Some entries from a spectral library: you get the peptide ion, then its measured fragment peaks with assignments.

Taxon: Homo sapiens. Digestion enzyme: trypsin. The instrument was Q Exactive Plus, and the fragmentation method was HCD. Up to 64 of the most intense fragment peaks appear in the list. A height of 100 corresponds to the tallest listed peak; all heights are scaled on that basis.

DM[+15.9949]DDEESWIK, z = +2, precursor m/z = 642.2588
m/z = 101.024; h = 5.3
m/z = 102.055; h = 5.0; id = immonium E
m/z = 110.071; h = 6.1
m/z = 120.081; h = 6.8
m/z = 129.102; h = 26.9; id = y(1)-H2O
m/z = 130.065; h = 5.0
m/z = 130.086; h = 28.8; id = y(1)-NH3
m/z = 136.076; h = 5.8
m/z = 147.113; h = 43.7; id = y(1)
m/z = 154.050; h = 4.7
m/z = 159.091; h = 16.3; id = immonium W
m/z = 164.034; h = 6.2
m/z = 171.076; h = 25.0
m/z = 175.119; h = 7.0
m/z = 176.037; h = 4.0
m/z = 181.061; h = 8.8
m/z = 182.045; h = 100.0
m/z = 198.087; h = 3.6
m/z = 199.071; h = 23.8; id = b(2)-CH4SO
m/z = 201.087; h = 4.5
m/z = 207.112; h = 4.5
m/z = 214.118; h = 4.9
m/z = 216.098; h = 3.7
m/z = 221.059; h = 4.7
m/z = 231.061; h = 3.7; id = int(DD)
m/z = 237.050; h = 5.9
m/z = 245.079; h = 4.0
m/z = 246.043; h = 18.4
m/z = 259.091; h = 4.1; id = int(EE)
m/z = 260.197; h = 27.3; id = y(2)
m/z = 263.069; h = 22.3; id = b(2)
m/z = 272.176; h = 4.8
m/z = 274.118; h = 8.5; id = int(SW)
m/z = 296.088; h = 3.9
m/z = 314.098; h = 9.8; id = b(3)-CH4SO
m/z = 360.099; h = 5.1
m/z = 374.119; h = 4.2; id = int(DEE)
m/z = 378.096; h = 8.6; id = b(3)
m/z = 385.150; h = 3.8
m/z = 411.113; h = 3.6
m/z = 429.124; h = 5.8; id = b(4)-CH4SO
m/z = 443.142; h = 3.8
m/z = 446.275; h = 12.8; id = y(3)
m/z = 458.271; h = 4.5
m/z = 461.150; h = 3.5; id = int(DEES)
m/z = 489.146; h = 5.7; id = int(DDEE)
m/z = 493.124; h = 4.7; id = b(4)
m/z = 533.307; h = 23.2; id = y(4)
m/z = 558.166; h = 9.2; id = b(5)-CH4SO
m/z = 576.176; h = 8.2
m/z = 592.742; h = 3.5
m/z = 610.253; h = 5.7
m/z = 644.336; h = 3.7; id = y(5)-H2O
m/z = 662.351; h = 15.2; id = y(5)
m/z = 718.370; h = 3.9
m/z = 740.400; h = 4.5
m/z = 744.247; h = 7.0
m/z = 773.382; h = 5.3; id = y(6)-H2O
m/z = 791.391; h = 15.2; id = y(6)
m/z = 804.402; h = 3.5
m/z = 875.500; h = 3.6
m/z = 906.420; h = 21.6; id = y(7)
m/z = 1003.434; h = 4.0; id = y(8)-H2O
m/z = 1021.445; h = 38.4; id = y(8)
ID confidence: confident, 99%

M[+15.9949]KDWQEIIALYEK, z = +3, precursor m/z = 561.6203
m/z = 101.071; h = 20.0; id = immonium Q
m/z = 102.055; h = 30.7; id = immonium E
m/z = 110.072; h = 45.8
m/z = 120.081; h = 100.0
m/z = 129.102; h = 63.8; id = y(1)-H2O
m/z = 130.065; h = 44.2
m/z = 130.087; h = 22.0; id = y(1)-NH3
m/z = 131.118; h = 77.2
m/z = 136.076; h = 57.5; id = immonium Y
m/z = 147.113; h = 46.5; id = y(1)
m/z = 157.134; h = 17.0
m/z = 159.091; h = 23.7; id = immonium W
m/z = 169.097; h = 17.7
m/z = 175.119; h = 33.8
m/z = 183.149; h = 14.8
m/z = 185.129; h = 31.5
m/z = 185.165; h = 28.1
m/z = 199.181; h = 24.0
m/z = 208.097; h = 15.4
m/z = 213.160; h = 16.0
m/z = 214.118; h = 65.7
m/z = 225.123; h = 24.3
m/z = 226.082; h = 15.7
m/z = 242.150; h = 37.3
m/z = 244.092; h = 26.2
m/z = 249.158; h = 15.3
m/z = 258.145; h = 31.6; id = y(2)-H2O
m/z = 276.159; h = 27.8; id = y(2)
m/z = 293.113; h = 16.3
m/z = 294.148; h = 23.9
m/z = 297.155; h = 31.0
m/z = 298.212; h = 27.1; id = int(IIA)
m/z = 299.208; h = 19.5
m/z = 325.151; h = 32.0
m/z = 327.203; h = 39.0
m/z = 348.193; h = 16.2; id = int(ALY)
m/z = 431.206; h = 25.9
m/z = 438.237; h = 18.7
m/z = 439.218; h = 62.3; id = y(3)
m/z = 449.213; h = 18.2
m/z = 481.255; h = 14.5
m/z = 545.246; h = 19.0
m/z = 552.303; h = 53.5; id = y(4)
m/z = 577.238; h = 14.4; id = b(4)
m/z = 579.325; h = 22.6
m/z = 594.341; h = 15.5
m/z = 614.322; h = 16.3
m/z = 623.340; h = 89.7; id = y(5)
m/z = 650.360; h = 31.6
m/z = 651.364; h = 50.3
m/z = 658.333; h = 24.2
m/z = 707.425; h = 14.3
m/z = 729.353; h = 17.7
m/z = 736.423; h = 78.6; id = y(6)
m/z = 764.452; h = 28.5
m/z = 834.341; h = 36.1; id = b(6)
m/z = 842.449; h = 17.6
m/z = 849.505; h = 15.9; id = y(7)
m/z = 877.540; h = 17.5
m/z = 951.493; h = 37.3
m/z = 955.524; h = 14.8
m/z = 1015.491; h = 26.9
m/z = 1050.560; h = 22.5
m/z = 1114.552; h = 15.3
ID confidence: confident, 99%